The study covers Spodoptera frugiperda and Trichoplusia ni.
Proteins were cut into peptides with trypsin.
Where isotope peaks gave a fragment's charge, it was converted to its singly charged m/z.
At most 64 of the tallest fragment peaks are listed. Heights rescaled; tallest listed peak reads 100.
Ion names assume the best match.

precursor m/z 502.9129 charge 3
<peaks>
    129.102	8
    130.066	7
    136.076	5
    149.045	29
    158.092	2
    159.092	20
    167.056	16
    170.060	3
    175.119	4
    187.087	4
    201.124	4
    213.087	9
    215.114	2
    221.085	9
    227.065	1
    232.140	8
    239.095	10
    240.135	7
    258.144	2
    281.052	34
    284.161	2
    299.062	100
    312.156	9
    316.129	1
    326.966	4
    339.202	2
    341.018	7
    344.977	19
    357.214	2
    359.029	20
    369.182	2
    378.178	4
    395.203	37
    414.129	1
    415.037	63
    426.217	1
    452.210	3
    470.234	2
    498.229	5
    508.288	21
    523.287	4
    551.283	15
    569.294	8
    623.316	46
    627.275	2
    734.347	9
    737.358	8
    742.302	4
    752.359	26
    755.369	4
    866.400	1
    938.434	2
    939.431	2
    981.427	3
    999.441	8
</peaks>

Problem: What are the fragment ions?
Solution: 175.119 y1 +R, 232.140 y2 +G, 395.203 y3 +Y, 508.288 y4 +I, 623.316 y5 +D, 312.156 y5^2+, 752.359 y6 +E, 938.434 y7 +W, 258.144 b2 +EK, 569.294 b5 +PDV, 755.369 b6 +W, 999.441 b8 +ED, 158.092 y1-NH3, 215.114 y2-NH3, 378.178 y3-NH3, 734.347 y6-H2O, 240.135 b2-H2O, 452.210 b4-H2O, 551.283 b5-H2O, 737.358 b6-H2O, 369.182 b6-H2O^2+, 866.400 b7-H2O, 981.427 b8-H2O, 213.087 internal-PD, 316.129 internal-WE, 627.275 internal-PDVWE, 742.302 internal-PDVWED, 136.076 imm. Y, 159.092 imm. W

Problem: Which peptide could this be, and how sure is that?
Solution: EKPDVWEDIYGR (0.99)

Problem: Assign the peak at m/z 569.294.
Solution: The m/z 569.294 peak is b5, meaning the first 5 residues (EKPDV), charge 1+.

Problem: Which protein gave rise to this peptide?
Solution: Nucleolar MIF4G domain-containing protein 1 homolog (LOC113497782, A0A7E5VY79, Trichoplusia ni), residues 338 to 349.